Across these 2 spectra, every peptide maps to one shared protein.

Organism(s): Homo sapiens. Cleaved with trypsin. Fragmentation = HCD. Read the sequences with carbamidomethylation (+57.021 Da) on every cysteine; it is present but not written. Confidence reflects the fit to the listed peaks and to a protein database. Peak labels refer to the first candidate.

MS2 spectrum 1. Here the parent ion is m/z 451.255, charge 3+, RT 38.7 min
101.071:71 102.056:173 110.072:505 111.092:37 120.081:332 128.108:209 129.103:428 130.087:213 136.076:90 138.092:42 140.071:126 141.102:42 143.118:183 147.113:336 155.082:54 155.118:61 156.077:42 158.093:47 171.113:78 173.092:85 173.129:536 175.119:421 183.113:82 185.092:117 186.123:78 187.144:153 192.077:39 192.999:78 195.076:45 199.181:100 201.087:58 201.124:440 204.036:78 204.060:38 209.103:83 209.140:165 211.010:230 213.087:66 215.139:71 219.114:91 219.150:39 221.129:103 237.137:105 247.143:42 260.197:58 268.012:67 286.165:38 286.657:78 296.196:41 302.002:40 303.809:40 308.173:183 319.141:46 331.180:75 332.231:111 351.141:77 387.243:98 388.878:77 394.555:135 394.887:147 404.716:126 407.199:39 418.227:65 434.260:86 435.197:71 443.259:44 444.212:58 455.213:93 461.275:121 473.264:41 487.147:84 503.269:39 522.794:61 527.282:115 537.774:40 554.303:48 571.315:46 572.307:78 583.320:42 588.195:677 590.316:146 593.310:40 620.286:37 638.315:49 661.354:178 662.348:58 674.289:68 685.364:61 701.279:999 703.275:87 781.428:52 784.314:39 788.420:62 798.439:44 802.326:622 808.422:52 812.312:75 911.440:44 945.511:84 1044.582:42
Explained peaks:
  147.113 y1
  260.197 y2
  434.260 y4
  571.315 y5
  286.165 y5²⁺
  685.364 y6
  798.439 y7
  945.511 y8
  473.264 y8²⁺
  1044.582 y9
  522.794 y9²⁺
  394.555 y10³⁺
  171.113 b2
  308.173 b3
  554.303 b5
  781.428 b7
  503.269 b9²⁺
  129.103 y1-H2O
  130.087 y1-NH3
  537.774 b10-H2O²⁺
  143.118 a2
  110.072 Imm-H
  120.081 Imm-F
  394.887 y10³⁺ M+1
Shortlist: {"VAHVFLNHSSLK": 0.99}

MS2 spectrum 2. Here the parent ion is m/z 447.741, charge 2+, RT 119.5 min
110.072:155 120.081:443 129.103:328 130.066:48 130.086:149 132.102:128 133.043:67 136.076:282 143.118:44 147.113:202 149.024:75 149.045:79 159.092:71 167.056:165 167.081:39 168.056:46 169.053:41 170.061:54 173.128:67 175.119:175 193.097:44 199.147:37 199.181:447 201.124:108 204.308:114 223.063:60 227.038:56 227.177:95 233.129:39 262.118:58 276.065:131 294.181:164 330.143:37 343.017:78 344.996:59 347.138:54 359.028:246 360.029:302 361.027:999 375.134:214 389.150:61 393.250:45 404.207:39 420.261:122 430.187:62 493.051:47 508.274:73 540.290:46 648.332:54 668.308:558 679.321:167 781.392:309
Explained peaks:
  147.113 y1
  294.181 y2
  393.250 y3
  508.274 y4
  668.308 y5
  781.392 y6
  227.177 b2
  129.103 y1-H2O
  130.086 y1-NH3
  199.181 a2
  375.134 internal CDV
  389.150 internal LCD
  120.081 Imm-F
  133.043 Imm-C(cam)
Shortlist: {"LLCDVFK": 0.99}

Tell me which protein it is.
Long-chain fatty acid transport protein 6 (SLC27A6, Q9Y2P4).

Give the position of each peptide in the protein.
VAHVFLNHSSLK (92-103), LLCDVFK (448-454).

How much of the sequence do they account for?
19 of 619 residues; coverage 3%.